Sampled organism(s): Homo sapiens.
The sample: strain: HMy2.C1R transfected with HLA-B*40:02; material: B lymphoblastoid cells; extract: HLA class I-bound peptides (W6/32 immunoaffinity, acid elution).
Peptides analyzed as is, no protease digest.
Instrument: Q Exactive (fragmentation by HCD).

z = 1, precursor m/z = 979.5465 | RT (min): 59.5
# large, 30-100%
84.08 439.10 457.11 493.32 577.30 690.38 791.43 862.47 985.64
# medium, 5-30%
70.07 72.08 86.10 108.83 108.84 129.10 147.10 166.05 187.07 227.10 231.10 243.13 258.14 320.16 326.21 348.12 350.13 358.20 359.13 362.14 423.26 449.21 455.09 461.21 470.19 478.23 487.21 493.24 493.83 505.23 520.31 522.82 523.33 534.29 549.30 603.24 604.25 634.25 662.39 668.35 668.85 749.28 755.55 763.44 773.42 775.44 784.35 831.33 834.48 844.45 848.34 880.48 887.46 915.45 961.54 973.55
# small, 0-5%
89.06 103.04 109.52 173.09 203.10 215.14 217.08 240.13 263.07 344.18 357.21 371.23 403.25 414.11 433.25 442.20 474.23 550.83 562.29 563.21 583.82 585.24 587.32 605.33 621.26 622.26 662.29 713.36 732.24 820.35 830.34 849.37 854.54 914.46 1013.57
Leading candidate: KEGYVLTAV
Conf.: almost certain
Could also be: none found
Modifications: none; Formula: C45H74N10O14; Calculated mass: 978.5386 Da; Precursor error: +0.6 ppm; Share of listed intensity explained: 33%; Backbone bonds with an ion: 6 of 8; Neutral mass: 978.539 Da; Order taken from the database: K1-E2, G3-Y4
Explained peaks: 690.38 (b6) | 862.47 (b8) | 577.30 (b5) | 791.43 (b7) | 84.08 (immonium K-NH3) | 662.39 (a6) | 549.30 (a5) | 461.21 (b4-NH3) | 961.54 (parent-H2O) | 86.10 (immonium L/I) | 773.42 (b7-H2O) | 844.45 (b8-H2O) | 478.23 (b4) | 320.16 (internal GYV) | 350.13 (internal EGY) | 258.14 (b2) | 449.21 (internal EGYV) | 72.08 (immonium V) | 834.48 (a8) | 763.44 (a7) | 403.25 (y4)